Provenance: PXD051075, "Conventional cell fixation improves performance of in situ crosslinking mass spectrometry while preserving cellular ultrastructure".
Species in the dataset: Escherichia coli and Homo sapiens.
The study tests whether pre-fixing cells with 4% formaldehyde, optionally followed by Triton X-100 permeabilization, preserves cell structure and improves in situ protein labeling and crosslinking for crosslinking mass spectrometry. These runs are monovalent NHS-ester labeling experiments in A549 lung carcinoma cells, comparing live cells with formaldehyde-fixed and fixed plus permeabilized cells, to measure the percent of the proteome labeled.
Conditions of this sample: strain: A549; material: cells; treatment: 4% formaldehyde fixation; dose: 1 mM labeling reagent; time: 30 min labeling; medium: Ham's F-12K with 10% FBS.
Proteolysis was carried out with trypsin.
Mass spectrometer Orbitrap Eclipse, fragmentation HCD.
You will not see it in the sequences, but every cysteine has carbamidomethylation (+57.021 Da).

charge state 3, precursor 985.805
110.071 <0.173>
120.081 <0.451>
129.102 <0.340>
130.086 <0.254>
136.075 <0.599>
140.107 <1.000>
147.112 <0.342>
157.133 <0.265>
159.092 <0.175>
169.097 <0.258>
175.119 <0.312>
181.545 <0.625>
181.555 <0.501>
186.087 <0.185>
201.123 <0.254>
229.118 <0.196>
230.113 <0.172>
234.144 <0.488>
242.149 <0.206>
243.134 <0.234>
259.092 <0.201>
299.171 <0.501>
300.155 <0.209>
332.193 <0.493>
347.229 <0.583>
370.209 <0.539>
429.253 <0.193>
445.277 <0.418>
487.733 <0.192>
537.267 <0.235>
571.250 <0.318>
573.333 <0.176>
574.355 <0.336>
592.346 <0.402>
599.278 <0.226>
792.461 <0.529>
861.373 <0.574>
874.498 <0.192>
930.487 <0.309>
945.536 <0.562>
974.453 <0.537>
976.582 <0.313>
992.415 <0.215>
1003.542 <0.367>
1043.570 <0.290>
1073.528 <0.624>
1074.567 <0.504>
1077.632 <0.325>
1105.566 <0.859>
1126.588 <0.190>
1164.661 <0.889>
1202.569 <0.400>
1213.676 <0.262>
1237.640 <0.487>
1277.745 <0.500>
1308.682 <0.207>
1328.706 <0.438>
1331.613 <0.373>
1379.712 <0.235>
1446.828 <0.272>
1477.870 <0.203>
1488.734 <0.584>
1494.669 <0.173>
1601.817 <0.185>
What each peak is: [(147.11, "y1 +K"), (234.14, "y2 +S"), (347.23, "y3 +L"), (574.36, "y5 +NI"), (945.54, "y9"), (1105.57, "y10 +C"), (599.28, "b6"), (861.37, "b8 +FD"), (974.45, "b9 +L"), (487.73, "b9(2+)"), (1073.53, "b10 +V"), (537.27, "b10(2+)"), (1202.57, "b11 +E"), (1331.61, "b12 +E"), (1494.67, "b13 +Y"), (129.10, "y1-H2O"), (130.09, "y1-NH3"), (110.07, "imm H"), (120.08, "imm F"), (136.08, "imm Y")]
Plausible peptides:
- HSSSTVFDLVEEYENICGSQVNILSK [almost certain, 99%]
Modified residues: only the fixed ones
Elemental formula: C127H199N33O46S
Calculated monoisotopic mass: 2954.3968 Da
Bonds covered: 13 of 25
Protein match: Nuclear pore complex protein Nup107 (NUP107, P57740)
Location: 165-190
Species: Homo sapiens
Likely co-fragmented peptide: ALNALCDGLIDELNQALK (2+, m/z 986.01): b3 299.17, b4 370.21, y5 573.33, y8 930.49, y9 1043.57, y11 1213.68, y12 1328.71, y13 1488.73, y14 1601.82